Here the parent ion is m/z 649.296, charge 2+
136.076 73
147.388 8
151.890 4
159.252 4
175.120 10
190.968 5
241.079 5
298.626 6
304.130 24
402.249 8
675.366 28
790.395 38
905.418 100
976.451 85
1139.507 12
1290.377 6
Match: GTYADDC[+57.0215]IVQR
Probability: 99%
Runners-up: n/a
Formula: C53H84N16O20S
Calculated mass: 1296.5769 Da
Share of listed intensity explained: 90%
Backbone bonds with an ion: 7 of 10
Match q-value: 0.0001
Residues the ladder does not order: G1-T2, C7-I8, V9-Q10
Annotated peaks:
imm(Y): 136.076
y1: 175.120
b3-H2O: 304.130
y3: 402.249
y5: 675.366
y6: 790.395
y7: 905.418
y8: 976.451
y9: 1139.507

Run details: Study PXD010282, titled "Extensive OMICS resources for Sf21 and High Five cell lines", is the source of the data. The study's record names Spodoptera frugiperda and Trichoplusia ni. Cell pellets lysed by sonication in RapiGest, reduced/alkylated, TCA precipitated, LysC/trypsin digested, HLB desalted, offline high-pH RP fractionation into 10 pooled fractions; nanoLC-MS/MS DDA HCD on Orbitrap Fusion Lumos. Recorded for this sample: strain: High Five; material: cells; extract: tryptic peptides, high pH reversed-phase prefractionated; method: MaxQuant Andromeda peak list, HCD FTMS. enzyme=trypsin. Fragment peaks have been charge-reduced to 1+ wherever their charge could be determined.